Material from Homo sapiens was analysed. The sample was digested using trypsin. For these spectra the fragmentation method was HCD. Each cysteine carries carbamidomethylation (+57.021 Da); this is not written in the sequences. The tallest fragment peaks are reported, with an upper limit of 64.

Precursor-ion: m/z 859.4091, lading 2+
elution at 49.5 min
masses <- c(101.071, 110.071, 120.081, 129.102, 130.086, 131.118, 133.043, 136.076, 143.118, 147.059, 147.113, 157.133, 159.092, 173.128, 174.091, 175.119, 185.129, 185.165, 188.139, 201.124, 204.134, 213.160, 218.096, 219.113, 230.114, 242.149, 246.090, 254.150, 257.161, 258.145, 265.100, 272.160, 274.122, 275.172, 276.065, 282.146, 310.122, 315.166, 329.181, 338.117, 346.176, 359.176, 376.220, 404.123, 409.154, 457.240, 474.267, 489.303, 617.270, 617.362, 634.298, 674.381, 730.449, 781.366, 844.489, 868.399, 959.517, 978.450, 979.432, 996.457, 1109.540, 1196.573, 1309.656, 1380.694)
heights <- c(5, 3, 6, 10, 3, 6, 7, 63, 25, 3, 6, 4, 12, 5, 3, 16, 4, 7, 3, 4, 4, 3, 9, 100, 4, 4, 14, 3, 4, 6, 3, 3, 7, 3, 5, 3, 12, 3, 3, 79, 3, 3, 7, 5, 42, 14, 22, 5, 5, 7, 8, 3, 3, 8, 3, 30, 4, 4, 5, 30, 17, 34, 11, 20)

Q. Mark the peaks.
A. y1 = 175.12; y4 = 474.27; y5 = 634.30; y6 = 781.37; y7 = 868.40; y8 = 996.46; y9 = 1109.54; y10 = 1196.57; y11 = 1309.66; y12 = 1380.69; b2 = 338.12; b3 = 409.15; y4-17 = 457.24; y5-17 = 617.27; y8-18 = 978.45; y8-17 = 979.43; a2 = 310.12; internal AL-28 = 157.13; internal LS-28 = 173.13; internal AL = 185.13; internal LS = 201.12; internal LQ = 242.15; internal ALS-18 = 254.15; internal ALS = 272.16; internal SLQ = 329.18; imm(Q) = 101.07; imm(F) = 120.08; imm(C(cam)) = 133.04; imm(Y) = 136.08

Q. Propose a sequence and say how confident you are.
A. (carb)-YMALSLQSFCPTTR
Confidence in the match: 0.99

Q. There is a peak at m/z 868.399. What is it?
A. Ion y7 is the peak at m/z 868.399: the last 7 residues (SFCPTTR), charge 1+.

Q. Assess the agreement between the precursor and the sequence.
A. Error +4.2 ppm vs. calculated m/z 859.4055.

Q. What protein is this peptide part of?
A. AMP deaminase 2 (AMPD2, Q01433), residues 200 to 213.

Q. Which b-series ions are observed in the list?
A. b2 and b3.